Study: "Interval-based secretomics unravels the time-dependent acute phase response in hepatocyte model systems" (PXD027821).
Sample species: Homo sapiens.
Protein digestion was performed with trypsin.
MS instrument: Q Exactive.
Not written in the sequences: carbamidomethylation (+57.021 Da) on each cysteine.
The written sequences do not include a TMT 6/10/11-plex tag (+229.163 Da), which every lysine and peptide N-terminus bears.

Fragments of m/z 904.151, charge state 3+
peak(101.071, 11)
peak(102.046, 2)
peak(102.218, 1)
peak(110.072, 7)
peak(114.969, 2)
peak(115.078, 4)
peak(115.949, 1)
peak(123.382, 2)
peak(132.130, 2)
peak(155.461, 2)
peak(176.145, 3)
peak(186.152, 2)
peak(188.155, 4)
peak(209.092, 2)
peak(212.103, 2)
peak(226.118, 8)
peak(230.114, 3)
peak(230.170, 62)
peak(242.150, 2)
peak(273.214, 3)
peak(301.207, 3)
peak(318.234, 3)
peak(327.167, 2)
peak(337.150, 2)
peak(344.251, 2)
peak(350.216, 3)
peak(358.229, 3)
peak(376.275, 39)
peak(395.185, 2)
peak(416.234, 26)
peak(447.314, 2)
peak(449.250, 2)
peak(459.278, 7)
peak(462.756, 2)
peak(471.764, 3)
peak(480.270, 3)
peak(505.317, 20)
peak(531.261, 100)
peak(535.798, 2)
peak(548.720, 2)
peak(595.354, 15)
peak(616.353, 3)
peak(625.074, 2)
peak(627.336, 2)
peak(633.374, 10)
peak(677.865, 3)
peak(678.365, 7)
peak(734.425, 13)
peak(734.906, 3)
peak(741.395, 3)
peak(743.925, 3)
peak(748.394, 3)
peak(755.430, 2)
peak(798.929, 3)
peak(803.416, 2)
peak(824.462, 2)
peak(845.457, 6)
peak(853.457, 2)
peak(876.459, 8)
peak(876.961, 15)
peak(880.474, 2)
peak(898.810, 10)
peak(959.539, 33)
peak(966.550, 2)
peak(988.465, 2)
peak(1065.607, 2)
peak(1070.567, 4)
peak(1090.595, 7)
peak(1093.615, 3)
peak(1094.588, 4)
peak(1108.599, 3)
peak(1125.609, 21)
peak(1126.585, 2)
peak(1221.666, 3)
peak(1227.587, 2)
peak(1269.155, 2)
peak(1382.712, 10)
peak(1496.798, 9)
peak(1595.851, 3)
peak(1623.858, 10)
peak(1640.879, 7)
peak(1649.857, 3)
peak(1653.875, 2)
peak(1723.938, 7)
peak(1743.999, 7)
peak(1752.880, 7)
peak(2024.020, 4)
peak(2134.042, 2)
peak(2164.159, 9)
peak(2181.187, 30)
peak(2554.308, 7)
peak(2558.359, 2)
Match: ADDPLRLDQELQQPQTQEK (0.99)
Modifications: only the fixed ones | Calculated monoisotopic mass: 2709.4339 Da | Explained intensity: 67% | Bonds covered: 15 of 18 | Neutral mass: 2709.431 Da
Labelled peaks: 376.28 y1 +K | 505.32 y2 +E | 633.37 y3 +Q | 734.43 y4 +T | 959.54 y6 +PQ | 480.27 y6++ | 1090.60 y16++ | 301.21 b1 +A | 416.23 b2 +D | 531.26 b3 +D | 741.40 b5 +PL | 449.25 b6++ +R | 1125.61 b8 +LD | 627.34 b9++ +Q | 1382.71 b10 +E | 748.39 b11++ +L | 1623.86 b12 +Q | 876.46 b13++ +Q | 616.35 y3-NH3 | 845.46 y5-NH3 | 471.76 y6-NH3++ | 1070.57 y7-NH3 | 880.47 b6-NH3 | 803.42 b12-H2O++ | 273.21 a1 | 1595.85 a12 | 212.10 int QT-H2O | 226.12 int QP | 230.11 int QT | 242.15 int LQ | 327.17 int PQT | 595.35 int PLRLD | 101.07 Imm-Q | 230.17 cleaved tag | 876.96 b13++ isotope